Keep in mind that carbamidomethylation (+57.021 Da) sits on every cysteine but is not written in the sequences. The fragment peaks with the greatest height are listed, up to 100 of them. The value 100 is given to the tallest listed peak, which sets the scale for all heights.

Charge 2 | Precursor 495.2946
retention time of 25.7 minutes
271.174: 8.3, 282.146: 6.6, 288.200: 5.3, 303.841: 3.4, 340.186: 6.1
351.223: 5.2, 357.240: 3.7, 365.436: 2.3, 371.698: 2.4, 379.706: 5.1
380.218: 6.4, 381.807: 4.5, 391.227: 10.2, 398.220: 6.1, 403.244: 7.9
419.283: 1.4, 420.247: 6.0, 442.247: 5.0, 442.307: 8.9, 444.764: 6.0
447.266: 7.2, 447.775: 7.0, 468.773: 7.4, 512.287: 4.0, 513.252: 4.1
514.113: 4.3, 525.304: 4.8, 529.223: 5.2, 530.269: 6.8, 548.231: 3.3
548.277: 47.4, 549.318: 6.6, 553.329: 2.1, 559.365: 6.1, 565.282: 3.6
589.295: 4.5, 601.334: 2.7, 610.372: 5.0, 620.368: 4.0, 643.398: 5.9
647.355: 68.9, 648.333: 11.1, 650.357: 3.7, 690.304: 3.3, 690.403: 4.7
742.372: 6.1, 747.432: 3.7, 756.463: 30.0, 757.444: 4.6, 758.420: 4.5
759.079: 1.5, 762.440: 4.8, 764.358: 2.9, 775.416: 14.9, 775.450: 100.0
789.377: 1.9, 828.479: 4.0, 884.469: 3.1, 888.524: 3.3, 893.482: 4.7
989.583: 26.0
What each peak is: 288.200 y2, 548.277 y4, 647.355 y5, 775.450 y6, 888.524 y7, 444.764 y7++, 442.307 b4, 271.174 y2-NH3, 530.269 y4-H2O, 757.444 y6-H2O, 758.420 y6-NH3, 379.706 y6-NH3++, 553.329 b5-H2O
Proposed sequence: TLKVEMIR
Probability: 0.99
Next best: -
Modifications: none; Molecular formula: C43H80N12O12S; Precursor mass error: +0.7 ppm; Matched intensity: 48%; Bonds covered: 5 of 7; Protein: Peptidase, M14 family (CCNA_00313, A0A0H3C5L8); Protein positions: 460-467; Precursor neutral mass: 988.575 Da

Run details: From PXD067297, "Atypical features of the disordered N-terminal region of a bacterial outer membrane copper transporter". Taxonomy: Caulobacter vibrioides NA1000. Protease for the digest: trypsin. Instrument = timsTOF Pro.